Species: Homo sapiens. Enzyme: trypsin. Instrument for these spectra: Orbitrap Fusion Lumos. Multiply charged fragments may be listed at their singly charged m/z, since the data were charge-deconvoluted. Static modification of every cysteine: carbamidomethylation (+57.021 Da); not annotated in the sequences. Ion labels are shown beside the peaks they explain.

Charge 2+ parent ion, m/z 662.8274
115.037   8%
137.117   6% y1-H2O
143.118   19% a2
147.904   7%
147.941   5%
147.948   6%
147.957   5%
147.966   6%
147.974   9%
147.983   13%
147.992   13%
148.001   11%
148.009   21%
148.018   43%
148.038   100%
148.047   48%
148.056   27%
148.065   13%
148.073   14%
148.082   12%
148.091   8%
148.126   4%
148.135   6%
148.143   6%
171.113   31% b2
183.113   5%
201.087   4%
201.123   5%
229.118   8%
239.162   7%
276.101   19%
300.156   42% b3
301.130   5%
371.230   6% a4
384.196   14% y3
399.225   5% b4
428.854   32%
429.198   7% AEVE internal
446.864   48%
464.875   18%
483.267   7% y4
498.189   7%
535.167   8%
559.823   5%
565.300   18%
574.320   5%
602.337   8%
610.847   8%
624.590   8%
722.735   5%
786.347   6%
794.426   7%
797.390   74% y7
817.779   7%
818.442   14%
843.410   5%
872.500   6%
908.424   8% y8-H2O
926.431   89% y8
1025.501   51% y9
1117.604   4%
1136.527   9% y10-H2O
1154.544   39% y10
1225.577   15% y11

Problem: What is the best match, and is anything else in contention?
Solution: VAEVEGEQVDNK(+8)
How sure: 0.99
Alternative assignments: none found

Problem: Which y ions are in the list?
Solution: y3, y4, y7, y8, y9, y10 and y11.